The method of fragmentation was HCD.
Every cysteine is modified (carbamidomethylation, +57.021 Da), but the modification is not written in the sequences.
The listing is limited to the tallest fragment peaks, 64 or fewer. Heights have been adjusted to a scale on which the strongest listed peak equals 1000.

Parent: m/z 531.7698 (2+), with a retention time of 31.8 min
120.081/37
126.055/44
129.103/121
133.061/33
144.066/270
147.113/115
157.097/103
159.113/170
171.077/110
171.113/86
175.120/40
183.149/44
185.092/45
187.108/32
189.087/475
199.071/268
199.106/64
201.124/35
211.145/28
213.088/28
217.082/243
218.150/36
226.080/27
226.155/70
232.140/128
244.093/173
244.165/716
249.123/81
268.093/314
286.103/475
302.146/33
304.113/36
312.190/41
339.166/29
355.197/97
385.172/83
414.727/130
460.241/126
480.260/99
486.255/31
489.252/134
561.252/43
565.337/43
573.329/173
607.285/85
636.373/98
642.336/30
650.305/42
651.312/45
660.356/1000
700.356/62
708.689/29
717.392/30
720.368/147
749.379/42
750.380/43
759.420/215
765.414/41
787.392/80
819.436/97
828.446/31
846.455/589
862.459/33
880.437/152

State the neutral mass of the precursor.
1061.525 Da, which is the difference m/z − 1.00728 multiplied by 2.

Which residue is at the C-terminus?
K, that is, lysine.

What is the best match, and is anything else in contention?
DTSVSLSEPK
Conf.: secure

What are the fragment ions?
{"129.103": "y1-H2O", "147.113": "y1", "159.113": "SV-CO internal", "187.108": "SV internal", "189.087": "a2", "199.071": "b2-H2O", "201.124": "SL internal", "217.082": "b2", "226.155": "y2-H2O", "244.165": "y2", "286.103": "b3-H2O", "304.113": "b3", "355.197": "y3-H2O", "385.172": "b4-H2O", "414.727": "y8-H2O²⁺", "460.241": "y4", "573.329": "y5", "642.336": "y6-H2O", "660.356": "y6", "759.420": "y7", "828.446": "y8-H2O", "846.455": "y8"}

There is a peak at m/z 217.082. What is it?
The ion observed at m/z 217.082 is b2. It represents the first 2 residues (DT), charge 1+.

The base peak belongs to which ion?
m/z 660.356 corresponds to y6, i.e. the last 6 residues (SLSEPK), charge 1+.